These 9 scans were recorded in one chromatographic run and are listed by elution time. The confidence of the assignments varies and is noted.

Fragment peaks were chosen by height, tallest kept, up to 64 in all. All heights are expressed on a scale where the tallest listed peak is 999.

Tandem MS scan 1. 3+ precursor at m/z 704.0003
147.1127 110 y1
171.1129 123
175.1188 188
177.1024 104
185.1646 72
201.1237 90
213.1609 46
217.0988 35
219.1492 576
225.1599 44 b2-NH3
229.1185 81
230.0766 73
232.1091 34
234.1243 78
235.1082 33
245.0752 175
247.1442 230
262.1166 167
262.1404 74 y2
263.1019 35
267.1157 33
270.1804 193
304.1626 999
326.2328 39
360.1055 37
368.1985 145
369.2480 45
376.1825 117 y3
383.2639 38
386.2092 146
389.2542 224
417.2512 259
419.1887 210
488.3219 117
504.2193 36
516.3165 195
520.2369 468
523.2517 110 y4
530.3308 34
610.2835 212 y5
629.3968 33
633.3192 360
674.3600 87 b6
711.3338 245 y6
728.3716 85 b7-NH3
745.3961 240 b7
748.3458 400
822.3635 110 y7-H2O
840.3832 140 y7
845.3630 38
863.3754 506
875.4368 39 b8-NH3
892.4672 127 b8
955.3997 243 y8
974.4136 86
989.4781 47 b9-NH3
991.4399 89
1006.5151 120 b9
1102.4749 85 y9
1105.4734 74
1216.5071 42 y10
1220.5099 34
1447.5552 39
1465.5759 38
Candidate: KLNNFGAFNFDETSFNDK via the M+2 peak (0.99)

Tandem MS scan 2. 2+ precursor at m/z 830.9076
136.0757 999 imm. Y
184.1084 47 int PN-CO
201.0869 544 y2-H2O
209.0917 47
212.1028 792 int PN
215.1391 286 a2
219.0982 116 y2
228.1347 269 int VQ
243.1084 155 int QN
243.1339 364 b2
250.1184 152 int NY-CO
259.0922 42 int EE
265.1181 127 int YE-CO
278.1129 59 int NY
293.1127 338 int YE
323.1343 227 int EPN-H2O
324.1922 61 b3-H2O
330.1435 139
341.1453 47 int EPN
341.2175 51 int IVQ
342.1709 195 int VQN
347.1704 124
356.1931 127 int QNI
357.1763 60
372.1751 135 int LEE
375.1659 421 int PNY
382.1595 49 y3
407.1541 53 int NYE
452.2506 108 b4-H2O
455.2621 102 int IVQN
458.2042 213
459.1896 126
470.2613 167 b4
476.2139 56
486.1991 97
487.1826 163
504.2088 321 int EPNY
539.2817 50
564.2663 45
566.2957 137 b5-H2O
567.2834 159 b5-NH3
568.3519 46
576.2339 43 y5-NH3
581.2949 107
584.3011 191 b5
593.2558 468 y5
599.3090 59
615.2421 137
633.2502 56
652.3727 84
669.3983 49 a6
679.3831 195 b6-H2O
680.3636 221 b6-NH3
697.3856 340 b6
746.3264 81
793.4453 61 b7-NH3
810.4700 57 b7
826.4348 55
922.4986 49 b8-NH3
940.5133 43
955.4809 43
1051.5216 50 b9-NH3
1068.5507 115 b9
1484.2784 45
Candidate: EIVQNILEEPNYEA (0.99)

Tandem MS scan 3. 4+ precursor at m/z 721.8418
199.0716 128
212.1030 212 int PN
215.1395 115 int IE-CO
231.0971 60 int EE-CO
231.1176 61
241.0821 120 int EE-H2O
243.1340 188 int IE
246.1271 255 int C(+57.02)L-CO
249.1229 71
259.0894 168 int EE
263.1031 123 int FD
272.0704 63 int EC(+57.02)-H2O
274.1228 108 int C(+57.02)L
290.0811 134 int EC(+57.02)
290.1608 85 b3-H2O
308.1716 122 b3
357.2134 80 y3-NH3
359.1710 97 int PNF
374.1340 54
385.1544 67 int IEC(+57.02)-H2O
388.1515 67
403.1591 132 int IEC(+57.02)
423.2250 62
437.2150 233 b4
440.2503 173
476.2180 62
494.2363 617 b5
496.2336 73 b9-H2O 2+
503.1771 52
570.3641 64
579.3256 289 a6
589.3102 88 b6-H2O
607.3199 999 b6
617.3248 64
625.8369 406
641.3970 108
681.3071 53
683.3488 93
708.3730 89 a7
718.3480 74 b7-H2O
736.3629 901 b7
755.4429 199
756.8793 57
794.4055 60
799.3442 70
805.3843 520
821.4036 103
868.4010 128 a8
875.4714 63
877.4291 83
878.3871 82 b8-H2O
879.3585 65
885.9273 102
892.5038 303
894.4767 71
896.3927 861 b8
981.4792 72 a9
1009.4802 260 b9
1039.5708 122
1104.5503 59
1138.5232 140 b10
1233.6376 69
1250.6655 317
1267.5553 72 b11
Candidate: HGIEGIEC(+57.02)LEEFDPNFH(+57.02)NAIMQVK (0.25); HGIEGIEC(+57.02)LEEFDPNFHNAIM(+57.02)QVK (0.05)

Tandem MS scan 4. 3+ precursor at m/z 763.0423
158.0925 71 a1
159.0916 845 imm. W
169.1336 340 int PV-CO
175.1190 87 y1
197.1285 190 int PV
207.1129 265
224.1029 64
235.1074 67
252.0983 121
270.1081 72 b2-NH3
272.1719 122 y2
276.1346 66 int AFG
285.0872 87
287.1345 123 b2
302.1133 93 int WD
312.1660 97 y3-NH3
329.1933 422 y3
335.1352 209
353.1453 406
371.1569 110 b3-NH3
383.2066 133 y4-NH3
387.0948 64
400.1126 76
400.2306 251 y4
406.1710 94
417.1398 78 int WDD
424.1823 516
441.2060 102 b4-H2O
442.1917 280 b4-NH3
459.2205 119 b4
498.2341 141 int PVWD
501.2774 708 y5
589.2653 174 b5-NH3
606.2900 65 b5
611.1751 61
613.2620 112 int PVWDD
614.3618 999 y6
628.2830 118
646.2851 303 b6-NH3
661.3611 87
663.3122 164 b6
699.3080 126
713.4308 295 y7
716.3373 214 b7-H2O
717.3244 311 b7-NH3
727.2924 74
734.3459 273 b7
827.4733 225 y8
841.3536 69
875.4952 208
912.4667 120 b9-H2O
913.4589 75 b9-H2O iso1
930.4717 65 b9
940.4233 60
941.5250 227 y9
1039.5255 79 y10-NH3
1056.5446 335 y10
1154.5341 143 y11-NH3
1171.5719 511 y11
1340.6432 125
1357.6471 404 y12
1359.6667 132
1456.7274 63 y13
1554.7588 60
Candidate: (+57.02)-QTTAFGAPVWDDNNVITAGPR (0.40)

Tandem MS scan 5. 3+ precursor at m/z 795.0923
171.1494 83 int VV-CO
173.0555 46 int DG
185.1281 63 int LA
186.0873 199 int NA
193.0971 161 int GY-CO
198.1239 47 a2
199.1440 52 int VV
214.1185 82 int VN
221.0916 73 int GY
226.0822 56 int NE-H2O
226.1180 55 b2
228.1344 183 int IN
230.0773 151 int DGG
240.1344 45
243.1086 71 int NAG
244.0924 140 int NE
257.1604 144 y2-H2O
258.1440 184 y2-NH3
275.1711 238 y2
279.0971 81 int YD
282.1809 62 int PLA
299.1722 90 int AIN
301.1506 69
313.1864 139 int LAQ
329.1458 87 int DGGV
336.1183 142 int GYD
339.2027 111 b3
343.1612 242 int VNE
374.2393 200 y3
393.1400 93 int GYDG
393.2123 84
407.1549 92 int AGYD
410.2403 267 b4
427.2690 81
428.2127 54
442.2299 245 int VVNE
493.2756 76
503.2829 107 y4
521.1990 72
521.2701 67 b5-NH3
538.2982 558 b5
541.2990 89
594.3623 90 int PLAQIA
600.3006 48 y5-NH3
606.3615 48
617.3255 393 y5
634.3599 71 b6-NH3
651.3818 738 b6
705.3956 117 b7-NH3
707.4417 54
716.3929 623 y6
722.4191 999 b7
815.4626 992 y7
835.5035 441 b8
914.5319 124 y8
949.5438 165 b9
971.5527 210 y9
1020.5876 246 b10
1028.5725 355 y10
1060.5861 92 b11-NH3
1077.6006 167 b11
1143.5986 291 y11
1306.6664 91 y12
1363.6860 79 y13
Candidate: (+57.02)-APLAQIAINAGYDGGVVVNEVQK (0.70)

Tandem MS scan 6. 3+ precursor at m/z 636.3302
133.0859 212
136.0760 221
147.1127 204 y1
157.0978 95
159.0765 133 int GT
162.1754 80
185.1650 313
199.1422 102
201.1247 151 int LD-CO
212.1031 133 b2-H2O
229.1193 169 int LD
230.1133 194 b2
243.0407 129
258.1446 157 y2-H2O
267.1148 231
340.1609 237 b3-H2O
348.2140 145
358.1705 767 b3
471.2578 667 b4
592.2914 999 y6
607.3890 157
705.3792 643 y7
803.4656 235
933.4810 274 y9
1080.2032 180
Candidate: (+57.02)-ATQIFDQLDLIGTSAEK (0.40)

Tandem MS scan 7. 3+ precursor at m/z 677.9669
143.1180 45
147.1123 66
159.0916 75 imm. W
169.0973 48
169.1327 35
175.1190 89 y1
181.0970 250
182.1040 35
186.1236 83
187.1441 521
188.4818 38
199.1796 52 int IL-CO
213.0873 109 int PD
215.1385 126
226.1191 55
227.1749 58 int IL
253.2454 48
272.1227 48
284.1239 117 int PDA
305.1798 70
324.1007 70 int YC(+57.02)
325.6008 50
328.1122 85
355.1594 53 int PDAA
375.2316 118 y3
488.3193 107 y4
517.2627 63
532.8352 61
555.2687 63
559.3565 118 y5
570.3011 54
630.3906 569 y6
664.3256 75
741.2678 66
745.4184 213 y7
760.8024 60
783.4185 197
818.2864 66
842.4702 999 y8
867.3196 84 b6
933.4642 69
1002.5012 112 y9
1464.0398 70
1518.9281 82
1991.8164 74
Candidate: C(+57.02)FNC(+57.02)WVYC(+57.02)PDAAILSR (0.99)

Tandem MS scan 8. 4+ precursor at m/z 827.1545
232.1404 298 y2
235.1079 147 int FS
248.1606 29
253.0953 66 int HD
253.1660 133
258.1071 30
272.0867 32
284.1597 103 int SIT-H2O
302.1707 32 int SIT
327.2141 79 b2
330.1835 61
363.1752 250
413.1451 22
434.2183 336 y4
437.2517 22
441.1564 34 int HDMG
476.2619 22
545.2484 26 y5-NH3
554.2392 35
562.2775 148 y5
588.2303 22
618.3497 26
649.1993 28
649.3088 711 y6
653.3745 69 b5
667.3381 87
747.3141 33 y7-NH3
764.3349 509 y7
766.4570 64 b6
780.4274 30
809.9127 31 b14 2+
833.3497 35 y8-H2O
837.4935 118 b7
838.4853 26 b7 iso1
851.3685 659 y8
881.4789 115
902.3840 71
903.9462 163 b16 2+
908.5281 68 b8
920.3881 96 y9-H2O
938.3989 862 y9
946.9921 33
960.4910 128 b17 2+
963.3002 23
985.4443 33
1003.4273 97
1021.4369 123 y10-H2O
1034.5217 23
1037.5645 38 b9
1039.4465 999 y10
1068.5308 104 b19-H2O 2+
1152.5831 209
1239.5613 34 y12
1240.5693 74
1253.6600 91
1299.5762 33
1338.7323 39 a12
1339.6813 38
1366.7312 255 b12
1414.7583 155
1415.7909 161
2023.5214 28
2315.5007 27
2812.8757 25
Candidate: (+57.02)-IRPQTIAAEDTLHDMGIFSITSSDSQAMGR (0.70)

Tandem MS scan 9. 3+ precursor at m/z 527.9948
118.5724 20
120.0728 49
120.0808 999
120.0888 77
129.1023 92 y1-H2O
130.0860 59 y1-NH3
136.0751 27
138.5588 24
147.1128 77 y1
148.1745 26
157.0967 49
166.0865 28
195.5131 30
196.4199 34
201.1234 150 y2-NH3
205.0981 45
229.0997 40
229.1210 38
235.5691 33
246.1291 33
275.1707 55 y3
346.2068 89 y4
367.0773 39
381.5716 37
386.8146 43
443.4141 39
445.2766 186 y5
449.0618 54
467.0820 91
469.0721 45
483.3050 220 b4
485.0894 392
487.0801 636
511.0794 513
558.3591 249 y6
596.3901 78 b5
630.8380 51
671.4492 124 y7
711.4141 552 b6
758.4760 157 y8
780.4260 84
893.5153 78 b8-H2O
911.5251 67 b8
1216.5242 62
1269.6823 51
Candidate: (+57.02)-RVVALDLSLLVAGAK (0.65)

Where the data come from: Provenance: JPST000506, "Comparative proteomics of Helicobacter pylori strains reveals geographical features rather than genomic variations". Sample conditions: organism: Helicobacter pylori. Protease for the digest: trypsin.